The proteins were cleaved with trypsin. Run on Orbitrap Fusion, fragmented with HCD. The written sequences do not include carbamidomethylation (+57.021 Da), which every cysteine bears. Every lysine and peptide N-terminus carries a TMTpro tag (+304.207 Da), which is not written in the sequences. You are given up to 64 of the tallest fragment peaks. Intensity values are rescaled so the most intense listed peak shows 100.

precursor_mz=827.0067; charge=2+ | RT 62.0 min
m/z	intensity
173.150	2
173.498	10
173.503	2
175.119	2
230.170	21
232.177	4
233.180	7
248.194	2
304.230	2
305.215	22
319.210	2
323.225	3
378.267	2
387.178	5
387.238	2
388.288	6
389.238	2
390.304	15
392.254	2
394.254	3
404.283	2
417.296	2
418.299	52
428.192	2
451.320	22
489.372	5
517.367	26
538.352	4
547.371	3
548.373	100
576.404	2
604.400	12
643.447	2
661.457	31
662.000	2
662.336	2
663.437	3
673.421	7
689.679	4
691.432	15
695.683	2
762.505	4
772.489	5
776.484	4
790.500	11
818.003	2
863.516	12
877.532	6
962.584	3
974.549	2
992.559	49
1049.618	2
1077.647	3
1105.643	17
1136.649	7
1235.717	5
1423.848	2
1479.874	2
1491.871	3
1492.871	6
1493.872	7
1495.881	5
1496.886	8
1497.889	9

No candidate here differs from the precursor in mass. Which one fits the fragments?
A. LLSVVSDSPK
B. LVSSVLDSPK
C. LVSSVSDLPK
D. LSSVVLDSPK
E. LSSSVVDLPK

The answer is LVSSVSDLPK, option C.

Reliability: 0.99
Annotated peaks: y2 548.373 | b1 418.299 | b7 992.559 | y3 661.457 | b2 517.367 | whole tag 305.215 | y1 451.320 | b8 1105.643 | a1 390.304 | b4 691.432 | y5 863.516 | b3 604.400 | b5 790.500 | b4-H2O 673.421 | y8 1136.649 | b6 877.532 | y9 1235.717 | b5-H2O 772.489 | a2 489.372 | y4 776.484 | a5 762.505 | a8 1077.647 | a4 663.437 | y6 962.584 | y7 1049.618 | b7-H2O 974.549 | precursor-H2O²⁺ 818.003 | y3-H2O 643.447 | a3 576.404